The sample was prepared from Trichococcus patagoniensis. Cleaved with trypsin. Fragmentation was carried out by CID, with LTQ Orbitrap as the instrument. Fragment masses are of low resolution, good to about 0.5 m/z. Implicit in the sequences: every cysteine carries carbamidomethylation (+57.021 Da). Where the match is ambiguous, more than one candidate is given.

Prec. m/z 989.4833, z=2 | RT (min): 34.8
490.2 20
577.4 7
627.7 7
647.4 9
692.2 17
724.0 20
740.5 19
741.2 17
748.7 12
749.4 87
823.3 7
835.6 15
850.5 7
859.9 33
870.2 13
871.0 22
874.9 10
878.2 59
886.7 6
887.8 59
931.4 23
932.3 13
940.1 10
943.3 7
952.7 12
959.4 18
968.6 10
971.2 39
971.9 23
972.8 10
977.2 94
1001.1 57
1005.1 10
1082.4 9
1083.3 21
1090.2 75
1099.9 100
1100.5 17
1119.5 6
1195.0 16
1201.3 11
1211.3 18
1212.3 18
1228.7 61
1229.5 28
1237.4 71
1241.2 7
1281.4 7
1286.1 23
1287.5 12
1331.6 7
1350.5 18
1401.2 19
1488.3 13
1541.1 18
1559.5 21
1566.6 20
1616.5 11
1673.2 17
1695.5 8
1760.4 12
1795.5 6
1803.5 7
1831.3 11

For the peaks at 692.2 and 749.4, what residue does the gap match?
Gap of 57.2 observed, consistent with residue mass 57.0 for glycine (G).

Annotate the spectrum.
490.2 = y6+, 692.2 = y8+, 749.4 = y9+, 878.2 = y10+, 977.2 = y11+, 1090.2 = y12+, 1237.4 = y13+, 1350.5 = y14+, 740.5 = y15++, 1566.6 = y16+, 1695.5 = y17+, 741.2 = b7+, 1001.1 = b9+, 1100.5 = b10+, 1401.2 = b13+, 1488.3 = b14+, 1559.5 = b15+, 1616.5 = b16+, 1760.4 = b18+, 874.9 = y18-H2O++, 724.0 = b7-NH3+, 870.2 = b8-H2O+, 871.0 = b8-NH3+, 1082.4 = b10-H2O+, 1083.3 = b10-NH3+, 1211.3 = b11-H2O+, 1803.5 = a19+

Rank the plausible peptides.
NPAESELFIVEGDSAGGSAK (99%)

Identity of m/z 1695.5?
The peak at m/z 1695.5 is the ion y17+, which here means the last 17 residues (ESELFIVEGDSAGGSAK), charge 1+.

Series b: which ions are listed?
b7, b9, b10, b13, b14, b15, b16 and b18.

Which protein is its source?
DNA gyrase subunit B (gyrB, A0A2T5IIJ3), residues 425 to 444.

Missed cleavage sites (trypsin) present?
No missed sites.